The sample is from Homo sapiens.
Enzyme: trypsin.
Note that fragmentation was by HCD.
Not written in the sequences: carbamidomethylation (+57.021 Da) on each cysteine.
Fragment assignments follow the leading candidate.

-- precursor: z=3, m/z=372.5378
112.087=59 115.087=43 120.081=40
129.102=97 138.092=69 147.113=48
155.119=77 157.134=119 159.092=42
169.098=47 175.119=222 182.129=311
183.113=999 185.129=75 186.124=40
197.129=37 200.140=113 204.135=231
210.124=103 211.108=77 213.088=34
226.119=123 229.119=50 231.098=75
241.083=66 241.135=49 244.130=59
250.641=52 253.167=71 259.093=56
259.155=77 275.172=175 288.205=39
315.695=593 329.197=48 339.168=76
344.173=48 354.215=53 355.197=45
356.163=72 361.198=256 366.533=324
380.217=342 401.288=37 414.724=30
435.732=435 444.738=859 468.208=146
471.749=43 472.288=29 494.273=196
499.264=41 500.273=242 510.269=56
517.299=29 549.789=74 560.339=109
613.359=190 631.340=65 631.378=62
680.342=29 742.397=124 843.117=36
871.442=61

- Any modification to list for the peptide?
  Modifications to report: none.

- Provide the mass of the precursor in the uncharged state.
  The neutral mass is 1114.592 Da, from (m/z − 1.00728) × 3.

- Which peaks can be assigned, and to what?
  y1 = 175.119, y2 = 361.198, y3 = 517.299, y3 2+ = 259.155, y4 2+ = 315.695, y5 2+ = 380.217, y6 2+ = 444.738, y7 2+ = 494.273, y2-NH3 = 344.173, y3-NH3 = 500.273, y3-NH3 2+ = 250.641, y4-NH3 = 613.359, y5-NH3 = 742.397, y6-NH3 = 871.442, y6-H2O 2+ = 435.732, b2-H2O = 210.124, b2-NH3 = 211.108, b3-H2O = 339.168, b4-H2O = 468.208, a2 = 200.140, p-H2O 3+ = 366.533, int(VE) = 229.119, int(EE-CO) = 231.098, int(EE-H2O) = 241.083, int(EE) = 259.093, imm. R-NH3 = 112.087, imm. W = 159.092

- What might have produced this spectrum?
  QVEELRWR, probability 99%